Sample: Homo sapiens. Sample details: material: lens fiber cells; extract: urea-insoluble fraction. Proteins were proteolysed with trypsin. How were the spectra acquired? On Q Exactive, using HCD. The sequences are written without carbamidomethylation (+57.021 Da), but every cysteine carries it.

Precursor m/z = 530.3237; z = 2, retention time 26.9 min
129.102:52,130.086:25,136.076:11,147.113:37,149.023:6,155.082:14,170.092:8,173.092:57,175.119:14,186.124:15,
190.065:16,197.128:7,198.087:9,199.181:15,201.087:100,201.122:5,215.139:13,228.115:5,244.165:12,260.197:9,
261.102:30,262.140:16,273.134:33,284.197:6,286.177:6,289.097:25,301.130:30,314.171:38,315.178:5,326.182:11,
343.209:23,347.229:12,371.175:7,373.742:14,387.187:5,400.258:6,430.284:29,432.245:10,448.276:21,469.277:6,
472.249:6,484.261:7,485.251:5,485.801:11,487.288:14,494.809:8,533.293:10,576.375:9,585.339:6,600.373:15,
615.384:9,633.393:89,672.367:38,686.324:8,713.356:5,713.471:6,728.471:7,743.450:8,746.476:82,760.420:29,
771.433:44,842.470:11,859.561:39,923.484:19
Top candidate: AEILGKTSLK, probability 99%
Chemical formula: C47H86N12O15 | Theoretical neutral mass: 1058.6336 Da | Error: -0.7 ppm | Intensity explained: 55% | Protein's organism: Homo sapiens | Precursor neutral mass: 1058.633 Da
Annotated peaks:
129.102:52 y1-H2O,130.086:25 y1-NH3,136.076:11 unknown,147.113:37 y1,149.023:6 unknown,155.082:14 unknown,170.092:8 unknown,173.092:57 a2,175.119:14 unknown,186.124:15 internal-GK,
190.065:16 unknown,197.128:7 unknown,198.087:9 unknown,199.181:15 unknown,201.087:100 b2,201.122:5 internal-SL,215.139:13 unknown,228.115:5 unknown,244.165:12 unknown,260.197:9 y2,
261.102:30 unknown,262.140:16 unknown,273.134:33 unknown,284.197:6 internal-ILG,286.177:6 a3,289.097:25 unknown,301.130:30 unknown,314.171:38 b3,315.178:5 unknown,326.182:11 unknown,
343.209:23 unknown,347.229:12 y3,371.175:7 unknown,373.742:14 y7(2+),387.187:5 unknown,400.258:6 internal-LGKT,430.284:29 y8(2+),432.245:10 unknown,448.276:21 y4,469.277:6 unknown,
472.249:6 unknown,484.261:7 unknown,485.251:5 unknown,485.801:11 y9-H2O(2+),487.288:14 unknown,494.809:8 y9(2+),533.293:10 unknown,576.375:9 y5,585.339:6 unknown,600.373:15 unknown,
615.384:9 y6-H2O,633.393:89 y6,672.367:38 unknown,686.324:8 unknown,713.356:5 unknown,713.471:6 unknown,728.471:7 y7-H2O,743.450:8 unknown,746.476:82 y7,760.420:29 unknown,
771.433:44 unknown,842.470:11 unknown,859.561:39 y8,923.484:19 unknown